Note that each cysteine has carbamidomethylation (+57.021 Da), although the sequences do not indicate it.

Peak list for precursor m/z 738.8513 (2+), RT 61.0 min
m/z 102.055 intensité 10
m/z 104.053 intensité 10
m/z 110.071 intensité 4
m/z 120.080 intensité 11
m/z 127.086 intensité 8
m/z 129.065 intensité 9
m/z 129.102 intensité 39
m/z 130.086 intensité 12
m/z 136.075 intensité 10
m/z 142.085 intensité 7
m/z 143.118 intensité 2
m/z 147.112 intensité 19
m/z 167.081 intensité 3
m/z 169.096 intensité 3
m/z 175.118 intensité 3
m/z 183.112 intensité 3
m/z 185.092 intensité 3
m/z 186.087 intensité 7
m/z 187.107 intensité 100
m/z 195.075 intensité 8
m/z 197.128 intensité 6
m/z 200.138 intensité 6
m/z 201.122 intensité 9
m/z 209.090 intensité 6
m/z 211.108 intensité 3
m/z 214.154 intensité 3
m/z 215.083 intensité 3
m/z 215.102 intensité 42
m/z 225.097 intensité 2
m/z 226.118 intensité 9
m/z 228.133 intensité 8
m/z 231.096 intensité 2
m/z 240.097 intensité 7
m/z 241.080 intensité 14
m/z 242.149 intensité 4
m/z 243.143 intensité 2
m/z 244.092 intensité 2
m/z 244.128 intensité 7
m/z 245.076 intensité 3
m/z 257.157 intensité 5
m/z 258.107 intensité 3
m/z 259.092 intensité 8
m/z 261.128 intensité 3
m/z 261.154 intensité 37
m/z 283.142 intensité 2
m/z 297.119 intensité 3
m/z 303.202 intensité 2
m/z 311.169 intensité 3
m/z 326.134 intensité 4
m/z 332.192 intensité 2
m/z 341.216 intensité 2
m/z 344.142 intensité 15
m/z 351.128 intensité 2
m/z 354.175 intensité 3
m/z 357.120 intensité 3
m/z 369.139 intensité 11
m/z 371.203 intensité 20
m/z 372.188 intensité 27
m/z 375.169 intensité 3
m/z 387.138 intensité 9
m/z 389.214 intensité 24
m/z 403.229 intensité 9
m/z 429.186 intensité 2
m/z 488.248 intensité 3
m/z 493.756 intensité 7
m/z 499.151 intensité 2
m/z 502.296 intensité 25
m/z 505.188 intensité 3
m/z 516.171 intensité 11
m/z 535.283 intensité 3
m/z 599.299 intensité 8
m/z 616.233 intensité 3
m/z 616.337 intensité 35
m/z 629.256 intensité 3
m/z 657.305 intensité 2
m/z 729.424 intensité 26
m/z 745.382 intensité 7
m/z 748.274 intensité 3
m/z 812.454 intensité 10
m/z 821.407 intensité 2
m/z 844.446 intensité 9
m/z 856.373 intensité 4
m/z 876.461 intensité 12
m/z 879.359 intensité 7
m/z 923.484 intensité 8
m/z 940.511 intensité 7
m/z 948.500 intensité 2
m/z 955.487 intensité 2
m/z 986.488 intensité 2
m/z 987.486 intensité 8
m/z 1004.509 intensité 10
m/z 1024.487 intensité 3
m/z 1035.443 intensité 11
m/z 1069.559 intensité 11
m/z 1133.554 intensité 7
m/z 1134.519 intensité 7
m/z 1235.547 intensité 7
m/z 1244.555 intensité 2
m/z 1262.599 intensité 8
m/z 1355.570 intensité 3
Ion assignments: 147.112 y1 +K, 261.154 y2 +N, 389.214 y3 +Q, 502.296 y4 +I, 616.337 y5 +N, 729.424 y6 +L, 876.461 y7 +M(+15.99), 1004.509 y8 +Q, 1133.554 y9 +E, 1262.599 y10 +E, 215.102 b2 +DV, 344.142 b3 +E, 748.274 b6 +EQM(+15.99), 129.102 y1-H2O, 130.086 y1-NH3, 243.143 y2-H2O, 244.128 y2-NH3, 371.203 y3-H2O, 372.188 y3-NH3, 812.454 y7-CH4SO, 940.511 y8-CH4SO, 987.486 y8-NH3, 1069.559 y9-CH4SO, 326.134 b3-H2O, 1024.487 b9-CH4SO, 187.107 a2, 200.138 internal LN-CO, 214.154 internal IQ-CO, 228.133 internal LN, 231.096 internal EE-CO, 240.097 internal EQ-H2O, 241.080 internal EE-H2O, 242.149 internal IQ, 258.107 internal EQ, 259.092 internal EE, 261.128 internal M(+15.99)L, 341.216 internal LNI, 375.169 internal M(+15.99)LN, 488.248 internal M(+15.99)LNI, 102.055 imm. E, 104.053 imm. M
Top hit: DVEEQM(+15.99)LNIQNK
P(correct): 0.99
Monoisotopic mass: 1475.6926 Da
Share of listed intensity explained: 67%
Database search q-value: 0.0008
Precursor neutral mass: 1475.688 Da
Order taken from the database: D1-V2

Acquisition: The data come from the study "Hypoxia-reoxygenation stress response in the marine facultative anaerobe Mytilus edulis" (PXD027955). Sample from Mytilus edulis. Cleaved with trypsin. For these measurements the instrument was Q Exactive.